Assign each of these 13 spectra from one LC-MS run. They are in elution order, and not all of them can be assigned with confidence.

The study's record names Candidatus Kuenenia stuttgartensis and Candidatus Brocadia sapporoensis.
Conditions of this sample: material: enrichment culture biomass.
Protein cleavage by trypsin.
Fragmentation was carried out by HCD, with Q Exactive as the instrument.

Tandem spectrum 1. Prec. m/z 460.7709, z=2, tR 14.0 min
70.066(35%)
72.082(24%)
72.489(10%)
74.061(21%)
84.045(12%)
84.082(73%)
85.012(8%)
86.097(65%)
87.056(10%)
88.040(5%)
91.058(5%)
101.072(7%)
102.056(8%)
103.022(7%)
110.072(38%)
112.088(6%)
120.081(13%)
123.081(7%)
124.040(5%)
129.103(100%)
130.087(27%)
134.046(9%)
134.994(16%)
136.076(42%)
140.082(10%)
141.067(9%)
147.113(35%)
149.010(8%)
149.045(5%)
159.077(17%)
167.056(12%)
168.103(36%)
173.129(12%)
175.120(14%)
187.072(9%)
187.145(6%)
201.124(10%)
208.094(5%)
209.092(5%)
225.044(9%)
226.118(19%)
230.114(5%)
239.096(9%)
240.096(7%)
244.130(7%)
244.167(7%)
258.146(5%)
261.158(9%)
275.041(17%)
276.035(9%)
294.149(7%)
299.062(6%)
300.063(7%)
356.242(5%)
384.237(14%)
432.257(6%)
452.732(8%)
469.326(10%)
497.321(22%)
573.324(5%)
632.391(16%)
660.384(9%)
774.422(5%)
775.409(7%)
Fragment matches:
ion	m/z
imm(K-NH3)	84.082
imm(L/I)	86.097
imm(N)	87.056
imm(R-NH3)	112.088
y1-H2O	129.103
y1-NH3	130.087
imm(Y)	136.076
y1	147.113
y2-NH3	244.130
y2	261.158
a3	356.242
b3	384.237
a4	469.326
b4	497.321
a5	632.391
b5	660.384
b6	774.422
Candidate peptides:
  RNLLYNK (toss-up)
Observed mass: 919.527 Da

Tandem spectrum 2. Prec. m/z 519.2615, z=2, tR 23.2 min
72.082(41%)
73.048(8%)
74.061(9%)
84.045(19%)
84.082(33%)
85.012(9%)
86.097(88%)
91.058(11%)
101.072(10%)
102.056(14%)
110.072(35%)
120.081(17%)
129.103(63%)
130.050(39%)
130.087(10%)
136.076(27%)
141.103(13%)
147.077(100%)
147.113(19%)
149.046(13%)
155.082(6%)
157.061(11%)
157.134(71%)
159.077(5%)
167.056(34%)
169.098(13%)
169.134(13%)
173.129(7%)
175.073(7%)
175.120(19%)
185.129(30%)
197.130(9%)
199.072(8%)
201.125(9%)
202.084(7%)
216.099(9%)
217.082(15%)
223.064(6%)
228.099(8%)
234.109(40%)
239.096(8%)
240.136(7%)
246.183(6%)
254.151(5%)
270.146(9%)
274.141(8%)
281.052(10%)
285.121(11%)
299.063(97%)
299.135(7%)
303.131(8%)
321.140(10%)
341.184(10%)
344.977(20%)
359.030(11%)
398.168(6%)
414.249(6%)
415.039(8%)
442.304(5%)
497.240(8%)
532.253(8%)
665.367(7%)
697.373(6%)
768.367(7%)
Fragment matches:
ion	m/z
imm(V)	72.082
imm(T)	74.061
imm(Q-NH3)	84.045
imm(L/I)	86.097
imm(Q)	101.072
y1-NH3	130.050
y1	147.077
a2	157.134
b2	185.129
y2-H2O	216.099
y2-NH3	217.082
y2	234.109
b3-H2O	254.151
internal-VSS	274.141
y3-H2O	303.131
y3	321.140
b4-H2O	341.184
Candidate peptides:
  ALSSASTVSSQ (likely)
Observed mass: 1036.508 Da

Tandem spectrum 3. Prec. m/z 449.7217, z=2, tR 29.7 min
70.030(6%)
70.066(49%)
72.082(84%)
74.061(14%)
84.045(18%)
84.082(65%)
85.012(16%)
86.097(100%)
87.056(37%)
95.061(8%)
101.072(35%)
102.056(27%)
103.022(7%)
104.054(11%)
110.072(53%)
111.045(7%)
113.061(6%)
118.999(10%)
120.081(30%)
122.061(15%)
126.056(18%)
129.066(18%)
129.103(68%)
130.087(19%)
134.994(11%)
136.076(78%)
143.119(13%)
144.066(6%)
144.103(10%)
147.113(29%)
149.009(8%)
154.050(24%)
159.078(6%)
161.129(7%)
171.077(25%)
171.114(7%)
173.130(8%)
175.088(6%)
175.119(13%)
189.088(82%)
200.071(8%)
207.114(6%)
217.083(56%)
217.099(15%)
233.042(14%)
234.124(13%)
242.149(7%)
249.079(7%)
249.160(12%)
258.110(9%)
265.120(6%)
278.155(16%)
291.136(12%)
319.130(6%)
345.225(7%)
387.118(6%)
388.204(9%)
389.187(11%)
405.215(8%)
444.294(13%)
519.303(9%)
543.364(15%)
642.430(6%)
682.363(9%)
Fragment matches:
ion	m/z
imm(E-H2O)	84.045
imm(K-NH3)	84.082
imm(L/I)	86.097
imm(Q)	101.072
imm(E)	102.056
imm(M)	104.054
y1-H2O	129.103
y1-NH3	130.087
imm(Y)	136.076
y1	147.113
a2	189.088
b2	217.083
y2	278.155
y3-H2O	388.204
y3-NH3	389.187
internal-YLQ	405.215
y4	519.303
y5	682.363
Candidate peptides:
  SEYLQMK (likely)
Observed mass: 897.429 Da

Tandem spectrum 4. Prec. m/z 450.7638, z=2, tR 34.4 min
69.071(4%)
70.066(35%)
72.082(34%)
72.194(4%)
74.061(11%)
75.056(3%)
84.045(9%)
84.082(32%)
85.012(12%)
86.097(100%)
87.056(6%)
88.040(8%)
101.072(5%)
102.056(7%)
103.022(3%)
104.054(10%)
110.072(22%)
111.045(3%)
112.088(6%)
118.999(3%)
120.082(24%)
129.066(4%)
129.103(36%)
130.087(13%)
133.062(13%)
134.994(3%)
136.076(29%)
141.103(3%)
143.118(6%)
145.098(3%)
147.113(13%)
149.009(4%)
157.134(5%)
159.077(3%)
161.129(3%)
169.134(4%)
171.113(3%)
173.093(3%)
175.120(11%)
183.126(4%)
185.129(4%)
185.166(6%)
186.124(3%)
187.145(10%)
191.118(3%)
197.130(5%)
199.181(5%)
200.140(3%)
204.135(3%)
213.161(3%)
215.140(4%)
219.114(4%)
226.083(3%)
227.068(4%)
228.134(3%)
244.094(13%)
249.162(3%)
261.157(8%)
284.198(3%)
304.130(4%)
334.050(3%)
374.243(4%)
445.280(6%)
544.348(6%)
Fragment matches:
ion	m/z
imm(V)	72.082
imm(Q-NH3)	84.045
imm(K-NH3)	84.082
imm(L/I)	86.097
a1	88.040
imm(Q)	101.072
y1-H2O	129.103
y1-NH3	130.087
y1	147.113
y2-H2O	186.124
y2	204.135
b2-H2O	226.083
b2-NH3	227.068
internal-LGG	228.134
b2	244.094
y3	261.157
internal-IVA	284.198
y4	374.243
y5	445.280
y6	544.348
Candidate peptides:
  DQIVALGGK (near certain)
Monoisotopic mass: 899.5076 Da
Intensity explained: 50%
Observed mass: 899.513 Da

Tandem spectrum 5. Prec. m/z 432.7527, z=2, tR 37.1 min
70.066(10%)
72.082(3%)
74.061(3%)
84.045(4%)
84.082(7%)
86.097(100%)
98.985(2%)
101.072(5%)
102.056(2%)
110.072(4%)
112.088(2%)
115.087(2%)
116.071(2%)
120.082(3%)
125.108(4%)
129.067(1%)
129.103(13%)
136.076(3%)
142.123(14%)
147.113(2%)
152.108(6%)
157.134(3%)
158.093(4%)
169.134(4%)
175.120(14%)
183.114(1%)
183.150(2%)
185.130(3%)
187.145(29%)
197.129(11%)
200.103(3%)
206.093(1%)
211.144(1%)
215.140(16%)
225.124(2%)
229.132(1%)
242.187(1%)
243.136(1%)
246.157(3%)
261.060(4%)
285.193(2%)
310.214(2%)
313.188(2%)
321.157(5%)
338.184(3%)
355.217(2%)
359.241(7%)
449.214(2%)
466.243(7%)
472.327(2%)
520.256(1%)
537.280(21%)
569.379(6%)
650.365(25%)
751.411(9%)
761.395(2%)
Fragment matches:
ion	m/z
imm(T)	74.061
imm(Q-NH3)	84.045
imm(L/I)	86.097
imm(Q)	101.072
imm(R-NH3)	112.088
imm(Y)	136.076
internal-LA-CO	157.134
y1-NH3	158.093
y1	175.120
internal-LA	185.130
a2	187.145
b2-H2O	197.129
internal-AQ	200.103
b2	215.140
b3-H2O	310.214
internal-LAQ	313.188
y2-NH3	321.157
y2	338.184
y3-NH3	449.214
y3	466.243
y4-NH3	520.256
y4	537.280
y5	650.365
y6	751.411
Candidate peptides:
  LTLAQYR (near certain)
Monoisotopic mass: 863.4865 Da
Intensity explained: 71%
Observed mass: 863.491 Da

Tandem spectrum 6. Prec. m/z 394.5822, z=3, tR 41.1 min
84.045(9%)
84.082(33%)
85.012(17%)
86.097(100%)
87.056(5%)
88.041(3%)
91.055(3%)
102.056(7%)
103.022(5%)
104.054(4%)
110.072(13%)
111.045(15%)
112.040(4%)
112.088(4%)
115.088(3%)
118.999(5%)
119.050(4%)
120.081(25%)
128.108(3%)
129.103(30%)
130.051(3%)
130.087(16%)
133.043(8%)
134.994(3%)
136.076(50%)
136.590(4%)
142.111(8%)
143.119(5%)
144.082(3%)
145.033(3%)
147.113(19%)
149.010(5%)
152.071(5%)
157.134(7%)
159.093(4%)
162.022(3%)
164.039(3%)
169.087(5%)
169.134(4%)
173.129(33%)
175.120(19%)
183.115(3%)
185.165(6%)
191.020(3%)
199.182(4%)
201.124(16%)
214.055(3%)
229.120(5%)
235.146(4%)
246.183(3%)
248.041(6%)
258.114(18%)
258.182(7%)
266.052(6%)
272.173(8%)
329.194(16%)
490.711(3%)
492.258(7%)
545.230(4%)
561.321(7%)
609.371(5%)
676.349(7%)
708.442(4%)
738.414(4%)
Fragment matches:
ion	m/z
imm(E-H2O)	84.045
imm(K-NH3)	84.082
imm(L/I)	86.097
imm(E)	102.056
imm(R-NH3)	112.088
y1-H2O	129.103
y1-NH3	130.087
y1	147.113
y3^2	173.129
a2	201.124
b2	229.120
y2	246.183
b6	708.442
Candidate peptides:
  VELIRPEVVK (toss-up)
Observed mass: 1180.725 Da

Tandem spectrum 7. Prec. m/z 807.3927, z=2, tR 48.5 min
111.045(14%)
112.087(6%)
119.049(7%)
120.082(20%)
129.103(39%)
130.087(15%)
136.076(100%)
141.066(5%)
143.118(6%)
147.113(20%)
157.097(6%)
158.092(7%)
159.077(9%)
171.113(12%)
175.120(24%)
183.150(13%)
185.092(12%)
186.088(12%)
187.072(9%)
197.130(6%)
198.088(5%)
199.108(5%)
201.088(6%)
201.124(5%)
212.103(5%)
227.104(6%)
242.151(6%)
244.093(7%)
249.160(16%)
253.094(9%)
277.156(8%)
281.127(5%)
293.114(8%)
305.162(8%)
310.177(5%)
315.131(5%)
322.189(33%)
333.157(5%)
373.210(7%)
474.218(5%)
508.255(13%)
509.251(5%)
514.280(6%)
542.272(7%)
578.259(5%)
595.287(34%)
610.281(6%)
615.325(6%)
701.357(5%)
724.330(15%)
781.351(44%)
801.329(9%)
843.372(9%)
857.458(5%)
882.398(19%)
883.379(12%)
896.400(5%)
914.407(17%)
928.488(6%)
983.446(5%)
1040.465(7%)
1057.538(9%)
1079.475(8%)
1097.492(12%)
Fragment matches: no assignments
Candidate peptides: no confident match
Observed mass: 1612.771 Da

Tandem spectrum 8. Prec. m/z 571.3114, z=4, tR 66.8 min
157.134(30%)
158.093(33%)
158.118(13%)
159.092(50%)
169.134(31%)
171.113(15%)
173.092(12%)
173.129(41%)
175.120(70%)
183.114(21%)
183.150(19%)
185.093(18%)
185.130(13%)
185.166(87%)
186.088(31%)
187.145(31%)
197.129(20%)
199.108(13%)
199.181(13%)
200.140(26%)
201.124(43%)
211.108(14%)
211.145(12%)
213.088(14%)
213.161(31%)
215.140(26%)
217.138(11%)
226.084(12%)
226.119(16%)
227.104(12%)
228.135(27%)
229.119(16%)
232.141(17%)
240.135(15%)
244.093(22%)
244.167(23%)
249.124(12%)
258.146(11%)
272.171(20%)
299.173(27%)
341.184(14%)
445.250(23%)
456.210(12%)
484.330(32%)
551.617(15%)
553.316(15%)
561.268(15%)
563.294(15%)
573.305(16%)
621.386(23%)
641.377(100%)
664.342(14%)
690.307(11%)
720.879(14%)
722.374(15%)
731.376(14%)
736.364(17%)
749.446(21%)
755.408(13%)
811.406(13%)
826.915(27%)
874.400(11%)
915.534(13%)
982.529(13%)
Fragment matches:
ion	m/z
y1-NH3	158.093
y1	175.120
y4	484.330
y9^2	553.316
y5	621.386
b6	722.374
y6	749.446
Candidate peptides:
  YSKTELVENINEIQHPIVR (very likely)
Monoisotopic mass: 2281.2066 Da
Intensity explained: 14%
Observed mass: 2281.216 Da

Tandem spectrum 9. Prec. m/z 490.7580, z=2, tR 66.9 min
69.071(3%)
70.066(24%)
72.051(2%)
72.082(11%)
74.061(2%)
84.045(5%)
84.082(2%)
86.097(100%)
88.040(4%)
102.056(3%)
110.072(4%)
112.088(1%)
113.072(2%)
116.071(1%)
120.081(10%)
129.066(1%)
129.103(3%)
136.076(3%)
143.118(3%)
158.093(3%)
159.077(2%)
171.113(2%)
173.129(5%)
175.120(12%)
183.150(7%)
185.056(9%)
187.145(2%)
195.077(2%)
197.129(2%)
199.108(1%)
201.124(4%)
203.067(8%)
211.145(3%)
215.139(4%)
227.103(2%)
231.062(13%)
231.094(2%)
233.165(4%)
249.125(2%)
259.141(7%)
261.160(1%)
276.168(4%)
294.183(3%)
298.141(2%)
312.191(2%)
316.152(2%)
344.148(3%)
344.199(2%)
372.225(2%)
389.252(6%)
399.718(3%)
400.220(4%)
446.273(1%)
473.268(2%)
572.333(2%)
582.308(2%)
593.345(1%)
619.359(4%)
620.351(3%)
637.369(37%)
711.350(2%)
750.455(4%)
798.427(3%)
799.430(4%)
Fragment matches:
ion	m/z
imm(T)	74.061
imm(L/I)	86.097
a1	88.040
imm(R-NH3)	112.088
imm(F)	120.081
y1-NH3	158.093
y1	175.120
internal-TL-CO	187.145
internal-TL-H2O	197.129
a2	203.067
internal-TL	215.139
b2	231.062
internal-IF-CO	233.165
internal-FT	249.125
y2-NH3	259.141
internal-IF	261.160
y2	276.168
a3	316.152
b3	344.148
y3-NH3	372.225
y3	389.252
y5-H2O	619.359
y5	637.369
y6	750.455
Candidate peptides:
  DDIFTLTR (likely)
Observed mass: 979.501 Da

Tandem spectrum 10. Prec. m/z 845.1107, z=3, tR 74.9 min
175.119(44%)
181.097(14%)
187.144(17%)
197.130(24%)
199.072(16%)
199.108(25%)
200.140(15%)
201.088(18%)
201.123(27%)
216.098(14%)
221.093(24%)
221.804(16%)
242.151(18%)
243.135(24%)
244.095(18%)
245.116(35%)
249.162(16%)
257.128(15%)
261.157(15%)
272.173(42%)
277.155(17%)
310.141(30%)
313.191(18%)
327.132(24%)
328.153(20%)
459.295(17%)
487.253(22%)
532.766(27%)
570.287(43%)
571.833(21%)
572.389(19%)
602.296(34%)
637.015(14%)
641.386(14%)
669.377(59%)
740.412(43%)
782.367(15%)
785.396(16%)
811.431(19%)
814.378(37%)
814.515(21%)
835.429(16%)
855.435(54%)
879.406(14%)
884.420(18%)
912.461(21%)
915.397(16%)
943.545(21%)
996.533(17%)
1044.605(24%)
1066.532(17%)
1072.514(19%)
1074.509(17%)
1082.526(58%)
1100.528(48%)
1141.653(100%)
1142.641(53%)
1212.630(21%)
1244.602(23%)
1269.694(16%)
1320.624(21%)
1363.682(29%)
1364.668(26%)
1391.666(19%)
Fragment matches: no assignments
Candidate peptides: unknown
Observed mass: 2532.310 Da

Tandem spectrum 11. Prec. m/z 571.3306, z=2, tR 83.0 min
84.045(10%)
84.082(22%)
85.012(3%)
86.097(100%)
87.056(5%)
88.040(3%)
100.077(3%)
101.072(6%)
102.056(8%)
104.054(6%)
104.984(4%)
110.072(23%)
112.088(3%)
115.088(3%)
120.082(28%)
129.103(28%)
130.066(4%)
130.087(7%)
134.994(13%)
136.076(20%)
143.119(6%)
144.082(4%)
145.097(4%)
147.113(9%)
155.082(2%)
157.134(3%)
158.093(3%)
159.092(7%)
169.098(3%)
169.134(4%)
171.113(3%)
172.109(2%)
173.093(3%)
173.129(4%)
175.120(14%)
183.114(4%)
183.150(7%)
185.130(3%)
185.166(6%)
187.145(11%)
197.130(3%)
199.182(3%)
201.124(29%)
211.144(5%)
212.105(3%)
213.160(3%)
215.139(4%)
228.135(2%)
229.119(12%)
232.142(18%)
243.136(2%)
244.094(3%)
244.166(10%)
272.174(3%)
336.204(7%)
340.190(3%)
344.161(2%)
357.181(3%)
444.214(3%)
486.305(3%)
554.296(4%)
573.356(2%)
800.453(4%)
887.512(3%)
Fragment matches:
ion	m/z
imm(E-H2O)	84.045
imm(K-NH3)	84.082
imm(L/I)	86.097
imm(N)	87.056
a1	88.040
imm(E)	102.056
y1-H2O	129.103
y1-NH3	130.087
y1	147.113
a2	201.124
b2	229.119
y2	244.166
internal-ELP	340.190
y7	800.453
Candidate peptides:
  DLLSLNELPK (toss-up)
Observed mass: 1140.647 Da

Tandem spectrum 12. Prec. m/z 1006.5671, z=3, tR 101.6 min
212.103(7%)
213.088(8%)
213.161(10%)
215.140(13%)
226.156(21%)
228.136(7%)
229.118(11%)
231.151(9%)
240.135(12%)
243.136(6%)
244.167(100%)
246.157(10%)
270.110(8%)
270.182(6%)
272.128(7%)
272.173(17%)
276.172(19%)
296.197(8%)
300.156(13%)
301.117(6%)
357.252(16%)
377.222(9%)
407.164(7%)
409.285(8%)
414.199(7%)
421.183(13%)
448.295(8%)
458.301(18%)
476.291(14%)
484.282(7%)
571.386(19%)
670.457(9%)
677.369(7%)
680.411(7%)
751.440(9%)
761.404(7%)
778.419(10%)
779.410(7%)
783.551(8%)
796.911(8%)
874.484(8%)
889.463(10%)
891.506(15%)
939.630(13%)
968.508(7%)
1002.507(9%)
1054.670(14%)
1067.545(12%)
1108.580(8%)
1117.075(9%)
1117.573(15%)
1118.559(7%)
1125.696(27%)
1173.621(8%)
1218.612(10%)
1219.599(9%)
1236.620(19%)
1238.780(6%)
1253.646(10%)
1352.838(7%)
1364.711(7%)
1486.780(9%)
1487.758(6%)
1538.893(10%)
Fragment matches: no assignments
Candidate peptides: no reliable match
Observed mass: 3016.679 Da

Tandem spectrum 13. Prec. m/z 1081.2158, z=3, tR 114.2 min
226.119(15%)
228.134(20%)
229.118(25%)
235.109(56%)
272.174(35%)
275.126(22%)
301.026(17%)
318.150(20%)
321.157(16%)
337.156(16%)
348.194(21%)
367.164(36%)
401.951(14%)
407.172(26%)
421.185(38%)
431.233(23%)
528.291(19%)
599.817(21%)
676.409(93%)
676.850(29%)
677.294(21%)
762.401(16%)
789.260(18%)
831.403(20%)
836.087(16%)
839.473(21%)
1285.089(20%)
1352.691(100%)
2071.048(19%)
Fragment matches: no assignments
Candidate peptides: not identified
Observed mass: 3240.626 Da